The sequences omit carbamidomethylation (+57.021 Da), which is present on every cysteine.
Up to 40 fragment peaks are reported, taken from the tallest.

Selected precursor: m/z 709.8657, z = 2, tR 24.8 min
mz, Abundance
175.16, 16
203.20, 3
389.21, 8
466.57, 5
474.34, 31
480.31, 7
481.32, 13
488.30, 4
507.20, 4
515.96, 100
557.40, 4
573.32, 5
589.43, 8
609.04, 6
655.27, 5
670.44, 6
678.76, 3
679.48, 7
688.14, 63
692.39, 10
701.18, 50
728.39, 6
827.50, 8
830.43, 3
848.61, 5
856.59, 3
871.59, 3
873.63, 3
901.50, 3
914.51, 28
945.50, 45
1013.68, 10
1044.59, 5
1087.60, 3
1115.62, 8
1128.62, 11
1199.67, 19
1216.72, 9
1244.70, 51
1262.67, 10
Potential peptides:
1. TTADVSVRDVAER | 99%
Modifications: none; Formula: C57H99N19O23; Monoisotopic mass: 1417.7161 Da; Error: +0.5 ppm; Share of listed intensity explained: 75%; Bonds covered: 9 of 12; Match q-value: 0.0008; Order not fixed by the main ion series: S6-R8
Matched peaks: y4 at 474.34 | y5 at 589.43 | y8^2+ at 466.57 | y9^2+ at 515.96 | y10^2+ at 573.32 | y11 at 1216.72 | y11^2+ at 609.04 | b2 at 203.20 | b4 at 389.21 | b5 at 488.30 | b8 at 830.43 | b9 at 945.50 | b10 at 1044.59 | b11 at 1115.62 | b12 at 1244.70 | y6-17 at 728.39 | y7-17 at 827.50 | y8-17 at 914.51 | y9-17 at 1013.68 | y10-17 at 1128.62 | y11-17 at 1199.67 | b6-18 at 557.40 | a11 at 1087.60 | y1 or a2 at 175.16 | parent-18^2+ at 701.18

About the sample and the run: Experimental condition: run type: fraction series; organism: Candidatus Nanohaloarchaeum antarcticus with Halorubrum lacusprofundi (enrichment co-culture); material: cells (whole cell protein extract); extract: SDS-PAGE gel slice, in-gel trypsin digest; fraction: gel slice 95-175 kDa. Digestion was done with trypsin. Acquisition was done on Orbitrap Fusion Lumos. Fragments were measured at unit resolution, so match them within 0.5 m/z.